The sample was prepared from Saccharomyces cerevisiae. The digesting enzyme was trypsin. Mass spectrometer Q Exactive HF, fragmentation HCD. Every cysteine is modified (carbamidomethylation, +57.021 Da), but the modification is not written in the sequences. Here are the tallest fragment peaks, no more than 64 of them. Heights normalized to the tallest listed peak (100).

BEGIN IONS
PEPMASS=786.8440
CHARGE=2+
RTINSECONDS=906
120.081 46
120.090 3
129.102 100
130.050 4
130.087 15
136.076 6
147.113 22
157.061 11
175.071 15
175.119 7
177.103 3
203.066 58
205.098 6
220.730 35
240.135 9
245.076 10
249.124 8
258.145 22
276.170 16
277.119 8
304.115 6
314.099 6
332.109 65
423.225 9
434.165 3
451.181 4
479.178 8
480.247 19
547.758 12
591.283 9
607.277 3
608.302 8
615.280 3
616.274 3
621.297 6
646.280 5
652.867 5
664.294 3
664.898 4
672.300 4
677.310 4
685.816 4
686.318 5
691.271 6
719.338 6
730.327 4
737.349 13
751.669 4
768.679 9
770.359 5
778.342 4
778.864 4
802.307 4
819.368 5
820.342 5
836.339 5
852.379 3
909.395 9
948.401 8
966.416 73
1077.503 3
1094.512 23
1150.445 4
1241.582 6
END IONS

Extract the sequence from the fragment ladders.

The precursor appears at m/z 786.8440 with charge 2+; its neutral mass is 1571.673 Da.

y series, read from the C-terminus, starting from water plus a proton (19.018):
y1 147.113: +128.095 = K
y3 423.225: +276.112 = a gap that may be E + F (this step gives no order)
y4 480.247: +57.022 = G
y5 608.302: +128.055 = Q
y6 737.349: +129.047 = E
y7 852.379: +115.030 = D
y8 909.395: +57.016 = G
y9 966.416: +57.021 = G
y10 1094.512: +128.096 = K
y11 1241.582: +147.070 = F
Subtracting the last y ion from MH+: 331.10 = an open gap

Reading the b ions from the N-terminus, with a proton (1.007) as the start:
b2 203.066: +202.059 = a gap that may be A + M, or D + S (this step gives no order)
b3 332.109: +129.043 = E
b4 479.178: +147.069 = F
b5 607.277: +128.099 = K
b6 664.294: +57.017 = G
b8 836.339: +172.045 = a gap that may be D + G (this step gives no order)

These singly charged ions give only part of the sequence: <gap 202.059>EFKGGDEQG<gap 276.112>K.

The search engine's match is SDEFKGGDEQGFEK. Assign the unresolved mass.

The gap of 202.059 is SD, calculated 202.059.
The gap of 276.112 is FE, calculated 276.111.
Calculated mass 1571.674 Da; observed 1571.673 Da.

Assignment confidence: 0.99
Annotation:
129.10 y(1)-H2O
966.42 y(9)
332.11 b(3)
203.07 b(2)
120.08 immonium F
1094.51 y(10)
147.11 y(1)
258.15 y(2)-H2O
480.25 y(4)
276.17 internal FK
175.07 a(2)
130.09 y(1)-NH3
737.35 y(6)
547.76 y(10) 2+
245.08 internal DE
591.28 y(5)-NH3
909.40 y(8)
423.23 y(3)
277.12 internal EF
948.40 y(9)-H2O
479.18 b(4)
608.30 y(5)
249.12 internal EF-CO
1241.58 y(11)
205.10 internal GF
314.10 b(3)-H2O
304.12 a(3)
621.30 y(11) 2+
719.34 y(6)-H2O
836.34 b(8)
686.32 y(12) 2+ iso1
646.28 b(6)-H2O
451.18 a(4)
685.82 y(12) 2+
177.10 internal GF-CO
664.29 b(6)
607.28 b(5)
852.38 y(7)